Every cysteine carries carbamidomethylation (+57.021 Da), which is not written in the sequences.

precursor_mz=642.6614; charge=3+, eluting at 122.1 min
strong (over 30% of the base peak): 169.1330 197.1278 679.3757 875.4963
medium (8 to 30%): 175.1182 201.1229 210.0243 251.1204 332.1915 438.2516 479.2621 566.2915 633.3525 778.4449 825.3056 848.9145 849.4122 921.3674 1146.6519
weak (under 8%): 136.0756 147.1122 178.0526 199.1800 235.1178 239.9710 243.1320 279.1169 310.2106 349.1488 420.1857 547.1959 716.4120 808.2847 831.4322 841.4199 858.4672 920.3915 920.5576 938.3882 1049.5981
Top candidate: MFSNTEDLLPVISFNAK
How sure: high, 99%
Elemental formula: C87H136N20O27S | Precursor mass error: +1.0 ppm | Intensity explained: 74% | Backbone bonds with an ion: 10 of 16 | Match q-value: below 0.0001 | From protein: PrkA AAA domain-containing protein (PA0588, Q9I5U9) | Protein positions: 584-600 | Taxon: Pseudomonas aeruginosa | Neutral mass: 1924.962 Da
Ions assigned: 147.1122 y1 | 169.1330 int. PV-CO | 197.1278 int. PV | 201.1229 y2-NH3 | 251.1204 a2 | 279.1169 b2 | 310.2106 int. LPV | 332.1915 y3 | 349.1488 int. FSN | 420.1857 int. SFNA | 438.2516 y8²⁺ | 479.2621 y4 | 566.2915 y5 | 679.3757 y6 | 778.4449 y7 | 808.2847 b7-NH3 | 825.3056 b7 | 858.4672 y8-NH3 | 875.4963 y8 | 921.3674 b8-NH3 | 938.3882 b8

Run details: The sample originates from Pseudomonas aeruginosa PAO1. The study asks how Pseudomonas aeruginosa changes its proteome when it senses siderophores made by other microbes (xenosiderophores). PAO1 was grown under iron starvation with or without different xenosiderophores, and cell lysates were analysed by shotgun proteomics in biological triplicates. Experimental condition: strain: PAO1; material: cell lysate; medium: iron-starvation medium. The proteins were cleaved with trypsin. The instrument in this experiment was Q Exactive.